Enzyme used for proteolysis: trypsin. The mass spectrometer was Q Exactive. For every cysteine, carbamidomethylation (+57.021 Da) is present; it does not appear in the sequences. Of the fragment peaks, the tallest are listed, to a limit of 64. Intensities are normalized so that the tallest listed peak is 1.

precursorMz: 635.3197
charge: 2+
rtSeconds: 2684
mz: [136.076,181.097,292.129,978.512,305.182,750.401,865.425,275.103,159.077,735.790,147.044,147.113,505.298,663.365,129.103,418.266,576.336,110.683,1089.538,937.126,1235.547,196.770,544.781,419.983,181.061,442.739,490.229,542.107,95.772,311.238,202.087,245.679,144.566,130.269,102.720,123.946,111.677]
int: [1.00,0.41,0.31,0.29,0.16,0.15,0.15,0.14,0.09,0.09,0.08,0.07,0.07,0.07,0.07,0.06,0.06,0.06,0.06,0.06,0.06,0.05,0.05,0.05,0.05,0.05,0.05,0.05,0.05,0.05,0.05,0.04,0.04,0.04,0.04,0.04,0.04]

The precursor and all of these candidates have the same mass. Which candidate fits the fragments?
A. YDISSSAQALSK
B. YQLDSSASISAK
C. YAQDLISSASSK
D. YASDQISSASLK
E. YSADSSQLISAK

Answer: B (YQLDSSASISAK).

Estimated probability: 0.99
Assignments:
| m/z | ion |
|---|---|
| 129.103 | y1-H2O |
| 136.076 | imm. Y |
| 147.113 | y1 |
| 159.077 | int(SA) |
| 275.103 | b2-NH3 |
| 292.129 | b2 |
| 305.182 | y3 |
| 418.266 | y4 |
| 505.298 | y5 |
| 544.781 | y11-H2O(2+) |
| 576.336 | y6 |
| 663.365 | y7 |
| 750.401 | y8 |
| 865.425 | y9 |
| 978.512 | y10 |
| 1089.538 | y11-NH3 |